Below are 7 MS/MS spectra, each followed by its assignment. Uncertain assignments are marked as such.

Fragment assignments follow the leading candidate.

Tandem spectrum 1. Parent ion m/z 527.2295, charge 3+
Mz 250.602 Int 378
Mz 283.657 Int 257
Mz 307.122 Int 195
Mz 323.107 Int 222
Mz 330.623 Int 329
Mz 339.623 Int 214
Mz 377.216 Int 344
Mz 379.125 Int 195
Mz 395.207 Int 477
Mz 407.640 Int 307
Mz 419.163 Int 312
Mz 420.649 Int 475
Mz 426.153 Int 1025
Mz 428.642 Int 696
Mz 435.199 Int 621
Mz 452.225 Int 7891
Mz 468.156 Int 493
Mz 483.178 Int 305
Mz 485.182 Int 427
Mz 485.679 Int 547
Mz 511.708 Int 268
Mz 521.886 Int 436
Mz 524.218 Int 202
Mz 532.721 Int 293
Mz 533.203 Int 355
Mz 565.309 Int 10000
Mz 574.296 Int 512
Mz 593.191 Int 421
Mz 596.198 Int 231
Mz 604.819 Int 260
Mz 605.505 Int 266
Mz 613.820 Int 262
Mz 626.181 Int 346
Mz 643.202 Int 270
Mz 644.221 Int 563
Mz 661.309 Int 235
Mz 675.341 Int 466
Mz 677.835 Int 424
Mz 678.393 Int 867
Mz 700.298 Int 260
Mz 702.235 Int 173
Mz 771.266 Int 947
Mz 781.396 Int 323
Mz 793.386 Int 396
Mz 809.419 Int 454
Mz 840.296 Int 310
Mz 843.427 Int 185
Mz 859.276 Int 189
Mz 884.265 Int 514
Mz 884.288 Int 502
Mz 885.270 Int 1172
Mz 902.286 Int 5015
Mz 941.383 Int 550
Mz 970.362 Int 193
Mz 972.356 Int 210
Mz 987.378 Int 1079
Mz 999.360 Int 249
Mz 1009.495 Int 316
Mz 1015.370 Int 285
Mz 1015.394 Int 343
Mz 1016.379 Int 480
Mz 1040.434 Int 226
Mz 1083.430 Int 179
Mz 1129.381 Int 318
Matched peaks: y(3) 395.207, y(4) 452.225, y(5) 565.309, b(3) 426.153, b(4) 483.178, b(5) 643.202, b(6) 771.266, y(4)-NH3 435.199, b(5)-NH3 626.181
Call: C[Carbamidomethyl]QHGC[Carbamidomethyl]QNQLGGYR as its M+2 isotope (99%)
PTMs: carbamidomethylation on C1 and carbamidomethylation on C5
Matched intensity: 46%
Measured neutral mass: 1578.667 Da (M+2 peak)

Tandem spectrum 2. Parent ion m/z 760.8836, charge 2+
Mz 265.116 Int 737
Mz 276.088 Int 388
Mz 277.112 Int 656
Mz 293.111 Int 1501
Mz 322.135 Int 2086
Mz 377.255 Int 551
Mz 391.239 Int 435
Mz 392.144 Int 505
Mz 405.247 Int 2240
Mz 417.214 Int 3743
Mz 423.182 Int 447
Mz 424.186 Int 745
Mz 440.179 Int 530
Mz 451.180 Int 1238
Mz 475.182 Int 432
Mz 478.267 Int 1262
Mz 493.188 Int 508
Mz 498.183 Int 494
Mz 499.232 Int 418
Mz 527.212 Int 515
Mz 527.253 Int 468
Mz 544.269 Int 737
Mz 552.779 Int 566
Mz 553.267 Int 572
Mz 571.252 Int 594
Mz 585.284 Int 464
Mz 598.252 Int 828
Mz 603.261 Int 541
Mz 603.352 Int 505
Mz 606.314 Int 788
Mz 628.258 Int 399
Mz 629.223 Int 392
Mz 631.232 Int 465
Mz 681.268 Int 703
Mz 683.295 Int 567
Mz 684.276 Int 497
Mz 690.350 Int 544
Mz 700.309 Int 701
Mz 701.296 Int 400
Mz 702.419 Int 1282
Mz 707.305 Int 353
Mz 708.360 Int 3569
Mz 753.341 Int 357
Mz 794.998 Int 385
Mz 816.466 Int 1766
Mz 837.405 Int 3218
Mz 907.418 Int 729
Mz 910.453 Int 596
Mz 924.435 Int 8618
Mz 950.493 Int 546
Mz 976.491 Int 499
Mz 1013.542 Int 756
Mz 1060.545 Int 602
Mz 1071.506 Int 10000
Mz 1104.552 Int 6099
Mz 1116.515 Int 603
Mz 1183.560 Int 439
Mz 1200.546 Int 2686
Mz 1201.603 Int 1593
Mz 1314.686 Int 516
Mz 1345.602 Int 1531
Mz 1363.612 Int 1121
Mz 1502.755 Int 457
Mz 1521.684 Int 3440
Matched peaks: y(4) 417.214, y(10) 1116.515, b(3) 405.247, b(5) 603.352, b(6) 702.419, b(7) 816.466, b(8) 976.491, b(9) 1104.552, b(9)^2+ 552.779, b(10) 1201.603, b(11) 1314.686, b(9)-NH3^2+ 544.269, a(3) 377.255, int(C[Carbamidomethyl]QPL) 499.232, int(PTVNC[Carbamidomethyl]Q) 700.309
Call: KIYPTVNC[Carbamidomethyl]QPLGM (99%)
PTMs: carbamidomethylation on C8
Matched intensity: 27%
Measured neutral mass: 1519.753 Da

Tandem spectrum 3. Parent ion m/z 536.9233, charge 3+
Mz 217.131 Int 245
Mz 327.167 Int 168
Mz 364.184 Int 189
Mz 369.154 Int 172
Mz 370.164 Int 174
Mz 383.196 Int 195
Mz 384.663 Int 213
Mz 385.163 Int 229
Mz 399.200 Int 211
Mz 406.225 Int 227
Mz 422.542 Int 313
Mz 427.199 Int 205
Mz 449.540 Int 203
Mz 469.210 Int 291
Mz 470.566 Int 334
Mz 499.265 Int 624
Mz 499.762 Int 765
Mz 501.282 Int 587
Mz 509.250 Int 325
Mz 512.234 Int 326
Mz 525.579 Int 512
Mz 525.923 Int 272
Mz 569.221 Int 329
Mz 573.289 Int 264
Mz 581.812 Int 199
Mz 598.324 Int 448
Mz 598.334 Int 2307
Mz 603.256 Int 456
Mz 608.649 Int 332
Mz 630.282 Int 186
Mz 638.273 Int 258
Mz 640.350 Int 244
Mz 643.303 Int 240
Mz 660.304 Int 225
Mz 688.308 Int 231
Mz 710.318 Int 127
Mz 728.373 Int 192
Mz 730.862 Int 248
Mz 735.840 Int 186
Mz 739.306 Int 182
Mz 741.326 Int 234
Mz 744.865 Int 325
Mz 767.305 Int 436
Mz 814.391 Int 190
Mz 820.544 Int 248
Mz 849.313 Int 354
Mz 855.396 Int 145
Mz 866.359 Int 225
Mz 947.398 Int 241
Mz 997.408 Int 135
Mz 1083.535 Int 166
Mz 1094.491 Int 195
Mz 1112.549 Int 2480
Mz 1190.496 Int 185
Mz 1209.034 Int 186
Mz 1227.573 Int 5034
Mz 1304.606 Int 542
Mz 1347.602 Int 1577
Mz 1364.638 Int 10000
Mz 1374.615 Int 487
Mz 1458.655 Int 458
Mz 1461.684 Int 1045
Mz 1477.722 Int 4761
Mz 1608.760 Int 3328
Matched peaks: y(4) 501.282, y(5) 598.334, y(8)^2+ 499.265, y(9) 1112.549, y(10) 1227.573, y(11) 1364.638, y(12) 1477.722, y(11)-NH3 1347.602, b(3)-H2O 364.184, b(11)-H2O^2+ 660.304, precursor 1608.760, int(PTQ) 327.167
Call: MLHDN[Deamidated]RNEPTQPR (85%) or MLHDNRN[Deamidated]EPTQPR (10%)
The peaks do not settle the modification site.
PTMs: deamidation on N5
Matched intensity: 67%
Measured neutral mass: 1607.748 Da

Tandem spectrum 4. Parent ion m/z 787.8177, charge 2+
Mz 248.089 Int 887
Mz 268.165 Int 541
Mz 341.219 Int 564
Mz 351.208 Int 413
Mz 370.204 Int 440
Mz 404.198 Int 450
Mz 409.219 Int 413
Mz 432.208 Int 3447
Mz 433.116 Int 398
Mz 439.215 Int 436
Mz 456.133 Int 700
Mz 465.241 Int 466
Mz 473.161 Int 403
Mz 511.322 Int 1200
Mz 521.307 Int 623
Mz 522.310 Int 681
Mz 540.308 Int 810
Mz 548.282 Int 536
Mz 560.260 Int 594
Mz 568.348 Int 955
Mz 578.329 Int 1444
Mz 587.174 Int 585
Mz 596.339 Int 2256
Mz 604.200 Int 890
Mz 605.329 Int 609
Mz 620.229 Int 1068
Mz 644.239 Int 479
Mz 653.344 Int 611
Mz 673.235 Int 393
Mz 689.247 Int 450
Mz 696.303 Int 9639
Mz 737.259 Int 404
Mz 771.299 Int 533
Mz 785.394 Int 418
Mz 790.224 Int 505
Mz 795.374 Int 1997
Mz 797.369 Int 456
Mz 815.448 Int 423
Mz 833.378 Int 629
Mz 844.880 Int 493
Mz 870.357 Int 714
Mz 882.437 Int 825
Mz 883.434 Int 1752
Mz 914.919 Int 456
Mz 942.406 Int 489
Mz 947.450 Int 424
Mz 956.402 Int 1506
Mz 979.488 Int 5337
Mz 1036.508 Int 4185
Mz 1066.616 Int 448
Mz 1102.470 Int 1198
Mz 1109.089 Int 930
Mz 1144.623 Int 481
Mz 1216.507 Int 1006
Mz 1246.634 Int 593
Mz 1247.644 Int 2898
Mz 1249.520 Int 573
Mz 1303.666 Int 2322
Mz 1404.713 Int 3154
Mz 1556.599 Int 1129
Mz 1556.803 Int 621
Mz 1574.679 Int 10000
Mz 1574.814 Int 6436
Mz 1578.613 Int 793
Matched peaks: y(3) 439.215, y(5) 696.303, y(6) 795.374, y(8) 1102.470, y(9) 1216.507, b(4) 473.161, b(5) 620.229, b(4)-NH3 456.133
Call: DN[Deamidated]QNFC[Carbamidomethyl]VPC[Carbamidomethyl]YEK (80%) or DNQ[Deamidated]NFC[Carbamidomethyl]VPC[Carbamidomethyl]YEK (15%)
The peaks do not settle the modification site.
Measured neutral mass: 1573.621 Da

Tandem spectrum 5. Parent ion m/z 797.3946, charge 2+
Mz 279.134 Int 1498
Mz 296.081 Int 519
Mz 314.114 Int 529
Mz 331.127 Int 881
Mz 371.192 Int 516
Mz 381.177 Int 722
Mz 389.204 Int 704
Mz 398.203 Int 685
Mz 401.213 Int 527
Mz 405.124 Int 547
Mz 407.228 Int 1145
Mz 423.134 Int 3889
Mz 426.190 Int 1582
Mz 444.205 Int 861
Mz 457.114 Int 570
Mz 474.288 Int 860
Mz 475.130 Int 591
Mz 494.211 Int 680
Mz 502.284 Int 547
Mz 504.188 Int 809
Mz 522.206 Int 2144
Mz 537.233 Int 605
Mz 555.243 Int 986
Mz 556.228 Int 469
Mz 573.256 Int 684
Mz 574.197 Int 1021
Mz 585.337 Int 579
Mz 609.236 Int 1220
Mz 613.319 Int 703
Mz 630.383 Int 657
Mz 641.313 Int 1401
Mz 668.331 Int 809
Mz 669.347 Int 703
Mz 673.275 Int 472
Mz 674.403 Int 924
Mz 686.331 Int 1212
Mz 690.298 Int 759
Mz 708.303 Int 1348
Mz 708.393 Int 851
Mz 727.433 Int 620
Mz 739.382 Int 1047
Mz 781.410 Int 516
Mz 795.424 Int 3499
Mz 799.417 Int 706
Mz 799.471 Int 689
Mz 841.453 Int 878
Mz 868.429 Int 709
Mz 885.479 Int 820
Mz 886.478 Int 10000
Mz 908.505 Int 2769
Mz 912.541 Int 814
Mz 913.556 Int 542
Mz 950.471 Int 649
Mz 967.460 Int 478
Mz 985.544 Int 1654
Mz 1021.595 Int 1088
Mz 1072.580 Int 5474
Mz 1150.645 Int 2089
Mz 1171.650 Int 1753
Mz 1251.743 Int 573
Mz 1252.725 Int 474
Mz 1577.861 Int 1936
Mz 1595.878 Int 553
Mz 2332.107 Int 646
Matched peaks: y(3) 474.288, y(5) 674.403, y(7) 886.478, y(8) 985.544, y(9) 1072.580, y(10) 1171.650, b(3) 423.134, b(4) 522.206, b(5) 609.236, b(6) 708.303, y(11)-H2O 1252.725, b(3)-H2O 405.124, b(4)-H2O 504.188, b(6)-H2O 690.298, a(4) 494.211
Call: C[Cysteinyl]TVVSVPDSLLWR (85%)
PTMs: cysteinylation on C1
Matched intensity: 42%
Measured neutral mass: 1592.775 Da

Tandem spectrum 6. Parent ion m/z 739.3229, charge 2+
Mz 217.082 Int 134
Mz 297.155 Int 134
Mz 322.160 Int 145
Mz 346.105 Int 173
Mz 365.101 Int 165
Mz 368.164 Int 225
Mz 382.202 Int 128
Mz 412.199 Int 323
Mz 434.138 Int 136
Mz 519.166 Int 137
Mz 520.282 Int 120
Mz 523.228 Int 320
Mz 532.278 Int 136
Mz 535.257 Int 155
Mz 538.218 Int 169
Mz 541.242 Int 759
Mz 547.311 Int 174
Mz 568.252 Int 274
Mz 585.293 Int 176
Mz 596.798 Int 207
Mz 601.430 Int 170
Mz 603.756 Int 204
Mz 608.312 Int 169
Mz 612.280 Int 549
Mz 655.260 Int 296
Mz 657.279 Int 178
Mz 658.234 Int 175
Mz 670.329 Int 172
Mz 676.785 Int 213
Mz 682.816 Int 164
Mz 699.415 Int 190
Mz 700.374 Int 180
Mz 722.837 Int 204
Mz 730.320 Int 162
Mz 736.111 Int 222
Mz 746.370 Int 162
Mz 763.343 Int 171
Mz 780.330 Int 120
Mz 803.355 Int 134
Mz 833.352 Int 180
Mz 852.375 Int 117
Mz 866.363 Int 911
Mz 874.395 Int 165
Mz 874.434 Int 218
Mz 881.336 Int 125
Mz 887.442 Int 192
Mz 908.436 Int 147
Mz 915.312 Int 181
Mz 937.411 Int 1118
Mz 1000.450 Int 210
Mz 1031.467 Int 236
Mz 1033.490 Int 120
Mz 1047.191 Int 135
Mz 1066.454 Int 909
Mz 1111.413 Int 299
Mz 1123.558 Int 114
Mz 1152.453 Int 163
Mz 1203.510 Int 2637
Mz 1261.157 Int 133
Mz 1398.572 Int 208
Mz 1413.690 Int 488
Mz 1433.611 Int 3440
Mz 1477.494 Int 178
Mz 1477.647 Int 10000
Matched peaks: y(7) 866.363, y(8) 937.411, y(9) 1066.454, y(10) 1203.510, b(3) 412.199, b(4) 541.242, b(5) 612.280, b(4)-H2O 523.228, precursor-H2O^2+ 730.320, precursor 1477.647
Call: [Delta:H(2)C(2)]-TFHEASEDC[Carbamidomethyl]ISR (35%)
Measured neutral mass: 1476.631 Da

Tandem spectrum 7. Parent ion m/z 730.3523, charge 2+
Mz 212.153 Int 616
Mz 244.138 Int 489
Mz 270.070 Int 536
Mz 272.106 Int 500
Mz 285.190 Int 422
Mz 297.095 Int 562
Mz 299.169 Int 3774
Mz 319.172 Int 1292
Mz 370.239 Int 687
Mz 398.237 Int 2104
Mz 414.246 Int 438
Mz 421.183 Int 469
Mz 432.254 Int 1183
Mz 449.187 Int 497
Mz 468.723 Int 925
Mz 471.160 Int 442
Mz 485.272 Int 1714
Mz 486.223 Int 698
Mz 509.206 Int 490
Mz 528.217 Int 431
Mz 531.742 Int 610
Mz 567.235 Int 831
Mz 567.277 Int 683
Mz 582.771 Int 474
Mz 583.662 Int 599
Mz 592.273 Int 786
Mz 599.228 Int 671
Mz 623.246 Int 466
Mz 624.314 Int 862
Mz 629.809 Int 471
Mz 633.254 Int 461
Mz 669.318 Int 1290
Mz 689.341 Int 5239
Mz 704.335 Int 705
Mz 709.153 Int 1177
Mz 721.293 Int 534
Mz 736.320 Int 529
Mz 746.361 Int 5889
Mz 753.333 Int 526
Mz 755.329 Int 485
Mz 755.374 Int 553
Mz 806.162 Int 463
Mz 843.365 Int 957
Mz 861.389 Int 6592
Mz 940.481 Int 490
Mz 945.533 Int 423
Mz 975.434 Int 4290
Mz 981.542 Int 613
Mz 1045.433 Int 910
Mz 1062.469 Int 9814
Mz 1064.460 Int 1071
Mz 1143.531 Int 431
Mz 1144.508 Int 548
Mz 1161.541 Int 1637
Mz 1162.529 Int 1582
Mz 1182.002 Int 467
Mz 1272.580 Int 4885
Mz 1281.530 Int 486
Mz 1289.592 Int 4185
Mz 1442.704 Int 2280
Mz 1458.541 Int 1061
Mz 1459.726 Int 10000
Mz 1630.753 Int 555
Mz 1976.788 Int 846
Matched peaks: y(3) 319.172, y(4) 432.254, y(6) 689.341, y(7) 746.361, y(8) 861.389, y(9) 975.434, y(10) 1062.469, y(10)^2+ 531.742, y(11) 1161.541, y(12) 1289.592, b(3) 299.169, b(4) 398.237, b(5) 485.272, y(2)-H2O 244.138, y(4)-H2O 414.246, y(10)-NH3 1045.433, y(11)-H2O 1143.531, y(11)-NH3 1144.508, y(12)-NH3 1272.580
Call: GIQVSNN[Deamidated]GPC[Carbamidomethyl]LGSR (99%)
PTMs: deamidation on N7 and carbamidomethylation on C10
Matched intensity: 58%
Measured neutral mass: 1458.690 Da

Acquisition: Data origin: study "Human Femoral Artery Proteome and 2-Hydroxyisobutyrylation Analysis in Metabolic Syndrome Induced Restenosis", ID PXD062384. Taxonomy: Homo sapiens. Peptides were produced with trypsin as the protease. Data were collected on timsTOF Pro. Where isotope peaks gave a fragment's charge, it was converted to its singly charged m/z.